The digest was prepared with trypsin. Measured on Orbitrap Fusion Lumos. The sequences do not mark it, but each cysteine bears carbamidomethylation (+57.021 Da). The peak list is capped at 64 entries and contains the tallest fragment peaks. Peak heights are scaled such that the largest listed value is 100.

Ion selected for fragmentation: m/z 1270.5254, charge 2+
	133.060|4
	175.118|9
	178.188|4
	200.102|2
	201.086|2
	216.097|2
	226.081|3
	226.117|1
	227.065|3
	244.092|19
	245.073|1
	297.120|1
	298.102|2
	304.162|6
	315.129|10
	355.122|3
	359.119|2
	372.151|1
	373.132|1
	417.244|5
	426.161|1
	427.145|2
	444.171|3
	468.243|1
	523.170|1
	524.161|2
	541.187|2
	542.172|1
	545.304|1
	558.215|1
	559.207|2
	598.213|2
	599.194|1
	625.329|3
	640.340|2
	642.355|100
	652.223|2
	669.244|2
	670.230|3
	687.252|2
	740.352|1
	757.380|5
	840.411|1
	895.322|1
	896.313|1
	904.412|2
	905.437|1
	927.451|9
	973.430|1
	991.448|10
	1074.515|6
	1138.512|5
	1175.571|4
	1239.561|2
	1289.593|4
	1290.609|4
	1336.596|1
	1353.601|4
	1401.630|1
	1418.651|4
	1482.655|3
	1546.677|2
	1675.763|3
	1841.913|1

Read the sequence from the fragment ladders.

Precursor record: m/z 1270.5254 | charge 2+ | neutral mass 2539.036 Da.

Starting from water plus a proton (19.018), the y series reads from the C-terminus:
y1 175.118: +156.100 = R
y2 304.162: +129.044 = E
y3 417.244: +113.082 = L/I
y4 545.304: +128.060 = Q
y5 642.355: +97.051 = P
y6 757.380: +115.025 = D
y7 904.412: +147.032 = M(+15.99)
y8 991.448: +87.036 = S
y9 1138.512: +147.064 = F
y10 1239.561: +101.049 = T
y11 1353.601: +114.040 = N
y12 1482.655: +129.054 = E
Gap between the last y ion and the whole peptide (MH+): 1057.39 = an unassigned stretch

b series (read from the N-terminus; start 1.007, a proton):
b2 244.092: +243.085 = perhaps D + Q, or E + N, or G + W (order unknown)
b3 315.129: +71.037 = A
b4 444.171: +129.042 = E
b5 558.215: +114.044 = N
b6 687.252: +129.037 = E

The complement of y 1482.655 lies 371.14 from b 687.252: an unassigned stretch

Combined: <gap 243.085>AENE<gap 371.14>ENTFSM(ox)DPQLER. These steps give only the mass of each gap. L is written for L/I.

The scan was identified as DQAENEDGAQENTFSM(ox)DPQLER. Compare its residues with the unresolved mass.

- DQ: calculated 243.086, observed 243.085
- DGAQ: calculated 371.144, observed 371.14
Total: 2539.041 Da calculated, 2539.036 Da from the precursor.

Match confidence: 99%
Explained peaks: 175.118 (y(1)) | 200.102 (internal QA) | 201.086 (internal AE) | 216.097 (a(2)) | 226.081 (b(2)-H2O) | 226.117 (internal PQ) | 227.065 (b(2)-NH3) | 244.092 (b(2)) | 297.120 (b(3)-H2O) | 298.102 (b(3)-NH3) | 304.162 (y(2)) | 315.129 (b(3)) | 355.122 (internal ENE-H2O) | 359.119 (internal NED) | 372.151 (internal QEN) | 373.132 (internal ENE) | 417.244 (y(3)) | 426.161 (b(4)-H2O) | 427.145 (b(4)-NH3) | 444.171 (b(4)) | 468.243 (internal PQLE) | 541.187 (b(5)-NH3) | 545.304 (y(4)) | 558.215 (b(5)) | 625.329 (y(5)-NH3) | 642.355 (y(5)) | 669.244 (b(6)-H2O) | 670.230 (b(6)-NH3) | 687.252 (b(6)) | 740.352 (y(6)-NH3) | 757.380 (y(6)) | 904.412 (y(7)) | 927.451 (y(8)-CH4SO) | 973.430 (y(8)-H2O) | 991.448 (y(8)) | 1074.515 (y(9)-CH4SO) | 1138.512 (y(9)) | 1175.571 (y(10)-CH4SO) | 1239.561 (y(10)) | 1336.596 (y(11)-NH3) | 1353.601 (y(11)) | 1418.651 (y(12)-CH4SO) | 1482.655 (y(12))